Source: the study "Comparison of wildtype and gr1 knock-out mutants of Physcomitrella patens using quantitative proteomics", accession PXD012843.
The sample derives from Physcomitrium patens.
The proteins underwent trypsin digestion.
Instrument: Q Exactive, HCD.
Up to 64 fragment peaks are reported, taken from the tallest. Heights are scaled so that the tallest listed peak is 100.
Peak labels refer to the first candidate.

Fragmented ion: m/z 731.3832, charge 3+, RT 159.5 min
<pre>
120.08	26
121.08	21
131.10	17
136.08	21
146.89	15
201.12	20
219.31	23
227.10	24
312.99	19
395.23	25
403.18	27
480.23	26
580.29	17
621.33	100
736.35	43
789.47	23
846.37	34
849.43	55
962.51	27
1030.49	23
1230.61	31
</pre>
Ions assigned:
m/z 395.23: y3 +FTK
m/z 621.33: y5 +PE
m/z 736.35: y6 +D
m/z 849.43: y7 +I
m/z 962.51: y8 +L
m/z 846.37: b7
m/z 480.23: b8 2+ +L
m/z 1030.49: b9 +A
m/z 1230.61: b11 +SL
m/z 201.12: int SL
m/z 227.10: int PE
m/z 120.08: immonium F
m/z 136.08: immonium Y
Ranking:
#1 AYDRNPELASLLIDPEFTK 90%
Chemical formula: C99H154N24O32
Mass error: +5.3 ppm
Backbone bonds with an ion: 8 of 18
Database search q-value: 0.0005
Observed mass: 2191.128 Da